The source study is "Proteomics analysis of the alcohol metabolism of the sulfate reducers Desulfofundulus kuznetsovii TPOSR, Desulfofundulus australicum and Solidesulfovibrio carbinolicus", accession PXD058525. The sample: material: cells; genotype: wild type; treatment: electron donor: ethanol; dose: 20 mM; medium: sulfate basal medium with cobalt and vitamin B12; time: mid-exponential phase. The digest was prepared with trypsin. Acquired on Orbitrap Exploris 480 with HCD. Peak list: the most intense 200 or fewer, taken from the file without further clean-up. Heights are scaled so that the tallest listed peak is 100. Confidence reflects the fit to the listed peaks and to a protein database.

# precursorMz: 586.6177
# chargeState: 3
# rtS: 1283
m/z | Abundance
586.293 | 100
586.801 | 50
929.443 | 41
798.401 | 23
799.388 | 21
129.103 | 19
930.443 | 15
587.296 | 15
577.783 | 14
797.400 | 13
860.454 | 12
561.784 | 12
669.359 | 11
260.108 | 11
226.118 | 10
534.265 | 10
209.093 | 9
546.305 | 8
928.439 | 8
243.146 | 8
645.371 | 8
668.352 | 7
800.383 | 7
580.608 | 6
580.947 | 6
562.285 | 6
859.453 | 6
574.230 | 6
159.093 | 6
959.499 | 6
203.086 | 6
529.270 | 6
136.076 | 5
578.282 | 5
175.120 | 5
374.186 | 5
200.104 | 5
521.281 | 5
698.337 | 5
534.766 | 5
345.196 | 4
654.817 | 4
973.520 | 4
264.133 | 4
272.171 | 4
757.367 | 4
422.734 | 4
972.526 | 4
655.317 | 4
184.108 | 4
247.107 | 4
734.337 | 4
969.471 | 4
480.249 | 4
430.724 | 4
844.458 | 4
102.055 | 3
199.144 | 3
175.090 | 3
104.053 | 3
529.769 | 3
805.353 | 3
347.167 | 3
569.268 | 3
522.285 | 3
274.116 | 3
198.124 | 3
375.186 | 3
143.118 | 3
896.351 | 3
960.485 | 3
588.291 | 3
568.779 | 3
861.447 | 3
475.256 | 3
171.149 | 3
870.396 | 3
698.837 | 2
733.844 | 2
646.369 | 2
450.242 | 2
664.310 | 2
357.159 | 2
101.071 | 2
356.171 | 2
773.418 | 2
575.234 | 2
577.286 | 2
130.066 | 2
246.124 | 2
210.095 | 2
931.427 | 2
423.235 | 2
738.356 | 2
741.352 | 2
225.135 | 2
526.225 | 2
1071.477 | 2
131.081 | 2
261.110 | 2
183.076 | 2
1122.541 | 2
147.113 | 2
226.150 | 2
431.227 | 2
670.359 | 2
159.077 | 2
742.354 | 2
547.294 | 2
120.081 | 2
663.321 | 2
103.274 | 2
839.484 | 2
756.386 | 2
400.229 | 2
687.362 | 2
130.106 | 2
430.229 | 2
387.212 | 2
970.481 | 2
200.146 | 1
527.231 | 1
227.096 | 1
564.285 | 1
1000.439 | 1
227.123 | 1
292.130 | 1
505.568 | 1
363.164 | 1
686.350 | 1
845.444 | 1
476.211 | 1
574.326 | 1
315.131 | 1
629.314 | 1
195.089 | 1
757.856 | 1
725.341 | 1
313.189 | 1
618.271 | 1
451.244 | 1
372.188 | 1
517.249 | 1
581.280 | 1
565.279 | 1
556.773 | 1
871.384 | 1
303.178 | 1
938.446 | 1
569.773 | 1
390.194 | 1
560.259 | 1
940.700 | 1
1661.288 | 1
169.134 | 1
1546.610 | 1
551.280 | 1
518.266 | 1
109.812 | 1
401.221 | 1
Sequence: QYASWYDAQVAKGDR - 99%
PTMs: none; Formula: C78H112N22O25; Intensity explained: 18%; Bonds covered: 12 of 14; From protein: Tetratricopeptide repeat protein (C3Y92_16260, A0A4P6HR59); Observed mass: 1756.831 Da; Stretches of unproven order: Q1-Y2, G13-D14
Fragment ions: y1+ = 175.12, y3+ = 347.17, y4+ = 475.26, y5+ = 546.31, y6+ = 645.37, y7+ = 773.42, y7++ = 387.21, y8+ = 844.46, y8++ = 422.73, y9+ = 959.50, y9++ = 480.25, y10+ = 1122.54, y10++ = 561.78, y11++ = 654.82, y12++ = 698.34, y13++ = 733.84, b2+ = 292.13, b3+ = 363.16, y5-NH3+ = 529.27, y7-NH3+ = 756.39, y13-NH3++ = 725.34, b2-H2O+ = 274.12, b5-H2O+ = 618.27, b7-H2O+ = 896.35, a1+ = 101.07, a2+ = 264.13, precursor-H2O+++ = 580.61, int DAQ = 315.13, int AKGD = 372.19, imm. Y = 136.08, imm. W = 159.09, y8++ iso1 = 423.24, y10++ iso1 = 562.29, precursor-H2O+++ iso1 = 580.95, precursor-H2O+++ iso2 = 581.28, y6+ iso1 = 646.37, y11++ iso1 = 655.32, y12++ iso1 = 698.84
Probably co-isolated: NKMEFAFAGR [z=2] - b2+ = 243.15, y3+ = 303.18, b3+ = 374.19, y4+ = 450.24, y5+ = 521.28, y6+ = 668.35, y8+ = 928.44